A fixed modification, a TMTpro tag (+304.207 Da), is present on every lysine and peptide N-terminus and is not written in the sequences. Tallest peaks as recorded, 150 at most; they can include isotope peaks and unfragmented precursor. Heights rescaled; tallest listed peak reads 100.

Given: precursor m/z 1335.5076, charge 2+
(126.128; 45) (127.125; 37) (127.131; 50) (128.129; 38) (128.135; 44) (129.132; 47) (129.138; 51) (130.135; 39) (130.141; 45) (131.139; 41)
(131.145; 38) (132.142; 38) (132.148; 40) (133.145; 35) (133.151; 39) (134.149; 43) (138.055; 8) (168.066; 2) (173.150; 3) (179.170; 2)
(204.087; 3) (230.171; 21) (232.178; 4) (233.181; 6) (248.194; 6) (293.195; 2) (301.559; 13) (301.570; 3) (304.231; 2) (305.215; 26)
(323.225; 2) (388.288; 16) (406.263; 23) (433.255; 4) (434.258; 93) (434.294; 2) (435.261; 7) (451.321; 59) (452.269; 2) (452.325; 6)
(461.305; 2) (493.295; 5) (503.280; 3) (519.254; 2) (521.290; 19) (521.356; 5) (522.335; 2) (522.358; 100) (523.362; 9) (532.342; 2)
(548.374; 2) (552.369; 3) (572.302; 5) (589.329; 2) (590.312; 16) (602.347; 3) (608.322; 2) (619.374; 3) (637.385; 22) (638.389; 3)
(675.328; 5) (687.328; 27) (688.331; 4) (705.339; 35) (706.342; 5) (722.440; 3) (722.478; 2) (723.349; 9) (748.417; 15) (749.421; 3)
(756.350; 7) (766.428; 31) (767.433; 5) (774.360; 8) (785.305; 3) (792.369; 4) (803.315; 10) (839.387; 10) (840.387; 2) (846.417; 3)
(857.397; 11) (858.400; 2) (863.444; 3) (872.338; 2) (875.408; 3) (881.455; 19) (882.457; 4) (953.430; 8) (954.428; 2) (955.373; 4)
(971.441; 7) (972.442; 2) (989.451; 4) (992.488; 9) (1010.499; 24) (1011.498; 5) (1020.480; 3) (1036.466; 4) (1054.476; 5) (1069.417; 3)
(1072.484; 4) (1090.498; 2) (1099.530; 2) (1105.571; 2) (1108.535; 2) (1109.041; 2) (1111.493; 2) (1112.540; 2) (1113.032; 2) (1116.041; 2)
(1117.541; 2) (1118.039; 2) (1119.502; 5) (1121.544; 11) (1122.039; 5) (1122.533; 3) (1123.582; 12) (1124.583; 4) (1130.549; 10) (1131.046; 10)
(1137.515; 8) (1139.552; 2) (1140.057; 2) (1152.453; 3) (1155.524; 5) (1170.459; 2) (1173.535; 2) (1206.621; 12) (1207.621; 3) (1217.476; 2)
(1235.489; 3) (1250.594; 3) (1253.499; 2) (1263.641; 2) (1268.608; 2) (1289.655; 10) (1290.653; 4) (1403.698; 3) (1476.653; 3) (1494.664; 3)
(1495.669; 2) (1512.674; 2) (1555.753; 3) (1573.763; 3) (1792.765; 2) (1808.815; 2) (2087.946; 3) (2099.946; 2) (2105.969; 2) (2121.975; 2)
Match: ESS[+79.9663]DST[+79.9663]NT[+79.9663]T[+79.9663]IEDEDAK
Estimated confidence: likely, 65%
Other contenders: ESS[+79.9663]DS[+79.9663]T[+79.9663]NTT[+79.9663]IEDEDAK [unlikely, 15%]; ESS[+79.9663]DS[+79.9663]TNT[+79.9663]T[+79.9663]IEDEDAK [unlikely, 10%]; ESSDS[+79.9663]T[+79.9663]NT[+79.9663]T[+79.9663]IEDEDAK [unlikely, 5%]
From protein: Calcium/calmodulin-dependent protein kinase type II subunit beta (Camk2b, P28652) | Location: 393-408 | Taxon: Mus musculus
Fragment annotation (first sequence): 126.128 (reporter), 127.125 (reporter), 127.131 (reporter), 128.129 (reporter), 128.135 (reporter), 129.132 (reporter), 129.138 (reporter), 130.135 (reporter), 130.141 (reporter), 131.139 (reporter), 131.145 (reporter), 132.142 (reporter), 132.148 (reporter), 133.145 (reporter), 133.151 (reporter), 134.149 (reporter), 305.215 (tag ion), 406.263 (a1), 434.258 (b1), 434.294 (y1-NH3), 435.261 (b1 isotope), 451.321 (y1), 452.325 (y1 isotope), 493.295 (a2), 503.280 (b2-H2O), 521.290 (b2), 522.358 (y2), 523.362 (y2 isotope), 590.312 (b3-H3PO4), 619.374 (y3-H2O), 637.385 (y3), 638.389 (y3 isotope), 705.339 (b4-H3PO4), 706.342 (b4-H3PO4 isotope), 748.417 (y4-H2O), 749.421 (y4-H2O isotope), 766.428 (y4), 767.433 (y4 isotope), 785.305 (b4-H2O), 792.369 (b5-H3PO4), 803.315 (b4), 863.444 (y5-H2O), 872.338 (b5-H2O), 881.455 (y5), 882.457 (y5 isotope), 992.488 (y6-H2O), 1010.499 (y6), 1011.498 (y6 isotope), 1105.571 (y7-H2O), 1123.582 (y7), 1124.583 (y7 isotope), 1206.621 (y8-H3PO4), 1207.621 (y8-H3PO4 isotope)

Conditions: The sample is from Mus musculus. Recorded for this sample: material: brain. The sample was digested using trypsin. How were the spectra acquired? On Q Exactive HF, using HCD.